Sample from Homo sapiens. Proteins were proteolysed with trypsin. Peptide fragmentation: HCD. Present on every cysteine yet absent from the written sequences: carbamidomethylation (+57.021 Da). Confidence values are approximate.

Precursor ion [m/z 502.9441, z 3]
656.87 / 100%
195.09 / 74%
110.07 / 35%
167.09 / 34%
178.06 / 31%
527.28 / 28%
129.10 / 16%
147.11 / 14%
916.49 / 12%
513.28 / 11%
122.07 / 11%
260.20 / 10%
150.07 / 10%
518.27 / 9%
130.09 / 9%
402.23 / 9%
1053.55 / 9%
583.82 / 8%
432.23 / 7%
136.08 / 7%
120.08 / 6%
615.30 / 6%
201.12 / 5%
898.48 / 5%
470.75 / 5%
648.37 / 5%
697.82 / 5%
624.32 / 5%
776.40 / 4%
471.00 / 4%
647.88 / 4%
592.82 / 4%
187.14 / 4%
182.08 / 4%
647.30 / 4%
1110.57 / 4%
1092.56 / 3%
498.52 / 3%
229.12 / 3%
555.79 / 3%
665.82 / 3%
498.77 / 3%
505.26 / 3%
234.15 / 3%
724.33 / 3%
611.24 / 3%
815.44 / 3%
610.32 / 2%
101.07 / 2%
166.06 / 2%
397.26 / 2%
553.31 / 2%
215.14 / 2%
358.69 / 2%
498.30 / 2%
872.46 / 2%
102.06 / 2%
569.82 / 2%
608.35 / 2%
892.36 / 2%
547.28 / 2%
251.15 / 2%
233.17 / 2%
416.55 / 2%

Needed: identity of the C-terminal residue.
K, lysine.

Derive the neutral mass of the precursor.
Neutral mass = 3 × (m/z − 1.00728) = 1505.810 Da.

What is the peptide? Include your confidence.
GHPERVFSVTHIK, 0.99

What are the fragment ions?
y1: 147.11
y2: 260.20
y3: 397.26
y4: 498.30
y10 2+: 608.35
y11 2+: 656.87
b2: 195.09
b9 2+: 505.26
b10: 1110.57
b10 2+: 555.79
b11 2+: 624.32
y1-H2O: 129.10
y1-NH3: 130.09
b10-H2O: 1092.56
a2: 167.09
VT internal: 201.12
HI internal: 251.15
imm. E: 102.06
imm. H: 110.07
imm. F: 120.08